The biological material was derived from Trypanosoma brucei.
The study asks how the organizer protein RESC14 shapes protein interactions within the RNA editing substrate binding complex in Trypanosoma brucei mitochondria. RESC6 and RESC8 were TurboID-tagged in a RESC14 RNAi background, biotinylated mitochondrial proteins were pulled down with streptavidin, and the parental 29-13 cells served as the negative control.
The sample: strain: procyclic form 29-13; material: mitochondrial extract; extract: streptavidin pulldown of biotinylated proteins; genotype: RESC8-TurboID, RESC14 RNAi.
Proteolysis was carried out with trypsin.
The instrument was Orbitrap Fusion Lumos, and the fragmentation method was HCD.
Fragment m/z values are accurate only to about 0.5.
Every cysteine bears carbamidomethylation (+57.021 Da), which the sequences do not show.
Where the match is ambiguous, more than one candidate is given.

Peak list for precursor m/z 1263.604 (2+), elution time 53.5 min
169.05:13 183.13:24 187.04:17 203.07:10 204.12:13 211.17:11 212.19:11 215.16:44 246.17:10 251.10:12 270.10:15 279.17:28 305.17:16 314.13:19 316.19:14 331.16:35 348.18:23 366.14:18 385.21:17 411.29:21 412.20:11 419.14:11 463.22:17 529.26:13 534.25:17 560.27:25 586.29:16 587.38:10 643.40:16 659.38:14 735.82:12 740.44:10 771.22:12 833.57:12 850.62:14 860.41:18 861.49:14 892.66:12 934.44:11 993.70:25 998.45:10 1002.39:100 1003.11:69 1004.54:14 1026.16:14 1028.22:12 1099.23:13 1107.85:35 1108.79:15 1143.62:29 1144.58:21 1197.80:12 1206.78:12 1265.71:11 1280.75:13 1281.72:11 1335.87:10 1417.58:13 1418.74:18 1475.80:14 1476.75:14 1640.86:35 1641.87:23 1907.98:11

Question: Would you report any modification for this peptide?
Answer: No.

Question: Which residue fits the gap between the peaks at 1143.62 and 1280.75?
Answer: Delta = 137.13; match: histidine (H) (residue mass 137.06).

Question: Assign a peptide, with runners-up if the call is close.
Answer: DVVPLPPFEDHHPDFSYASATGK
Chance of being right: 0.99

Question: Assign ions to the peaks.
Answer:
187.04 a2 or y2-NH3
204.12 y2
215.16 b2
305.17 y3
314.13 b3
411.29 b4
463.22 y5
534.25 y6
1002.39 y18++
1143.62 y11
1144.58 y11 M+1
1280.75 y12
1281.72 y12 M+1
1417.58 y13